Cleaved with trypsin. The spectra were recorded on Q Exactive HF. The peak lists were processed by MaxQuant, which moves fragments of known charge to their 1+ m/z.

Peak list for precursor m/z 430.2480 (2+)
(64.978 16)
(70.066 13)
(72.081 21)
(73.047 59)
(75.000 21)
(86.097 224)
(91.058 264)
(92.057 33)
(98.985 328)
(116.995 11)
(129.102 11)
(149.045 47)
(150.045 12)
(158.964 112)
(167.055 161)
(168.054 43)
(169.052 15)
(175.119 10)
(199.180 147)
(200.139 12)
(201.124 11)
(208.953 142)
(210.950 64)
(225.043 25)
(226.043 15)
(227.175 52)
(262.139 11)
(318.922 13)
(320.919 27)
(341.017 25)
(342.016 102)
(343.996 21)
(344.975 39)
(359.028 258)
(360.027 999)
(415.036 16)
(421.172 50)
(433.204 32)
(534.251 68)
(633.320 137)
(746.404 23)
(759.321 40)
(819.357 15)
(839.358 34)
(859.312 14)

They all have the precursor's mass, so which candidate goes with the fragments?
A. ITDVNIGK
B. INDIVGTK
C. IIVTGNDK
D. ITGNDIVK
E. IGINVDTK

IIVTGNDK (C).

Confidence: 0.99
Peaks accounted for:
y2 262.139
y4 433.204
y5 534.251
y6 633.320
y7 746.404
b2 227.175
y1-H2O 129.102
a2 199.180
imm V 72.081
imm L/I 86.097